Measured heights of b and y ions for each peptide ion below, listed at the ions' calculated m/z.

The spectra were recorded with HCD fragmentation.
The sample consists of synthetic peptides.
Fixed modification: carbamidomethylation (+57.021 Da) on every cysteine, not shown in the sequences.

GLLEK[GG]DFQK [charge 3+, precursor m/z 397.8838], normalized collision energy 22
147.113=10 (y1)
171.113=22 (b2)
275.171=2 (y2)
284.197=5 (b3)
390.206=8 (y5++)
422.240=8 (y3)
454.727=13 (y6++)
511.269=100 (y7++)
537.267=13 (y4)
779.405=19 (y5)
908.447=7 (y6)

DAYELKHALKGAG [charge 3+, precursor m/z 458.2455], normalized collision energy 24
147.076=1 (y2)
187.071=31 (b2)
258.661=1 (y6++)
327.190=7 (y7++)
332.193=4 (y4)
350.135=4 (b3)
391.238=5 (y8++)
429.211=3 (b7++)
445.277=6 (y5)
447.780=16 (y9++)
464.730=1 (b8++)
479.177=2 (b4)
512.301=33 (y10++)
516.314=8 (y6)
585.319=3 (b10++)
593.833=100 (y11++)
629.351=5 (y12++)
653.373=8 (y7)
781.468=2 (y8)

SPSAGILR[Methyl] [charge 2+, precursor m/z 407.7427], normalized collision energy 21
185.092=50 (b2)
189.135=5 (y1)
272.124=12 (b3)
302.219=8 (y2)
315.700=10 (y6++)
343.161=12 (b4)
364.227=100 (y7++)
400.183=2 (b5)
415.303=8 (y3)
472.324=72 (y4)
513.267=3 (b6)
543.361=34 (y5)
626.351=1 (b7)
630.393=98 (y6)

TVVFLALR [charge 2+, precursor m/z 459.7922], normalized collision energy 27
175.119=4 (y1)
201.123=44 (b2)
288.203=1 (y2)
300.192=8 (b3)
310.200=1 (y5++)
359.240=8 (y3)
359.734=2 (y6++)
472.324=22 (y4)
619.393=46 (y5)
718.461=100 (y6)
817.529=2 (y7)

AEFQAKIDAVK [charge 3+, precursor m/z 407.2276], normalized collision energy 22
147.113=5 (y1)
201.087=21 (b2)
317.218=3 (y3)
372.734=3 (y7++)
432.245=2 (y4)
436.764=4 (y8++)
510.298=100 (y9++)
545.329=2 (y5)
574.819=26 (y10++)
744.461=5 (y7)

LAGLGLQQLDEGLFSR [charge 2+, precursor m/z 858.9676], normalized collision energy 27
175.119=11 (y1)
185.128=19 (b2)
242.150=86 (b3)
262.151=33 (y2)
355.234=23 (b4)
409.219=53 (y3)
412.255=53 (b5)
522.303=12 (y4)
525.340=30 (b6)
579.325=47 (y5)
596.801=12 (y10++)
653.398=23 (b7)
681.854=9 (y12++)
708.367=47 (y6)
738.396=26 (y13++)
766.907=67 (y14++)
781.457=21 (b8)
802.426=22 (y15++)
823.394=89 (y7)
894.541=12 (b9)
936.479=77 (y8)
1009.568=8 (b10)
1064.537=95 (y9)
1138.610=4 (b11)
1192.596=100 (y10)
1195.632=3 (b12)
1305.680=26 (y11)
1308.716=4 (b13)
1362.701=90 (y12)
1455.784=2 (b14)
1475.785=2 (y13)
1532.807=8 (y14)

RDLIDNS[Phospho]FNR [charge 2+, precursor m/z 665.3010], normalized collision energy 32
175.119=36 (y1)
272.135=31 (b2)
289.162=10 (y2)
385.219=8 (b3)
436.230=25 (y3)
498.303=14 (b4)
613.330=100 (b5)
717.272=7 (y5)
727.373=15 (b6)
832.299=4 (y6)
1155.483=3 (b9)

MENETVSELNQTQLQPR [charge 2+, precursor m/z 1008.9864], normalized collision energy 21
175.119=2 (y1)
261.090=4 (b2)
272.172=100 (y2)
375.133=5 (b3)
400.230=46 (y3)
504.176=13 (b4)
513.314=19 (y4)
605.224=12 (b5)
641.373=18 (y5)
704.292=22 (b6)
742.421=26 (y6)
757.402=1 (y13++)
791.324=7 (b7)
870.479=17 (y7)
878.945=6 (y15++)
920.367=6 (b8)
984.522=42 (y8)
1033.451=11 (b9)
1097.606=31 (y9)
1147.494=4 (b10)
1226.649=20 (y10)
1275.552=9 (b11)
1313.681=80 (y11)
1376.600=6 (b12)
1412.749=17 (y12)
1504.658=5 (b13)
1513.797=11 (y13)
1617.742=12 (b14)
1642.839=2 (y14)
1745.801=23 (b15)

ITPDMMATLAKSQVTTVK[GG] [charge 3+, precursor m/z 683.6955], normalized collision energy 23
215.139=31 (b2)
261.156=20 (y1)
360.224=5 (y2)
461.272=3 (y3)
562.320=5 (y4)
661.388=2 (y5)
680.893=2 (y12++)
746.414=2 (y13++)
760.337=2 (b7)
811.934=3 (y14++)
869.447=2 (y15++)
876.479=3 (y7)
917.974=100 (y16++)
968.498=7 (y17++)
974.469=1 (b9)
1004.573=1 (y8)
1075.611=2 (y9)

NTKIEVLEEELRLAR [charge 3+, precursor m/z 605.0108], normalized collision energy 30
175.119=4 (y1)
246.156=1 (y2)
314.716=2 (y5++)
344.193=10 (b3)
443.759=3 (y7++)
457.277=5 (b4)
508.280=2 (y8++)
564.822=7 (y9++)
614.356=11 (y10++)
678.878=45 (y11++)
685.388=1 (b6)
735.420=100 (y12++)
799.467=2 (y13++)
849.991=3 (y14++)

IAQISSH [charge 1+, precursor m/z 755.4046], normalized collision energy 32
156.077=65 (y1)
185.128=10 (b2)
243.109=54 (y2)
313.187=100 (b3)
330.141=84 (y3)
426.271=12 (b4)
443.225=35 (y4)
513.303=6 (b5)
571.283=10 (y5)
600.335=4 (b6)
642.321=19 (y6)

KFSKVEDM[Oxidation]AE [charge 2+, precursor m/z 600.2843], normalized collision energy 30
148.060=89 (y1)
219.098=80 (y2)
276.171=39 (b2)
363.203=20 (b3)
366.133=41 (y3)
417.721=11 (b7++)
481.160=25 (y4)
491.239=43 (b8++)
491.298=23 (b4)
526.758=93 (b9++)
590.366=36 (b5)
709.271=18 (y6)
719.409=41 (b6)
834.436=43 (b7)
837.366=16 (y7)
924.398=98 (y8)
981.471=48 (b8)
1052.508=25 (b9)
1071.466=100 (y9)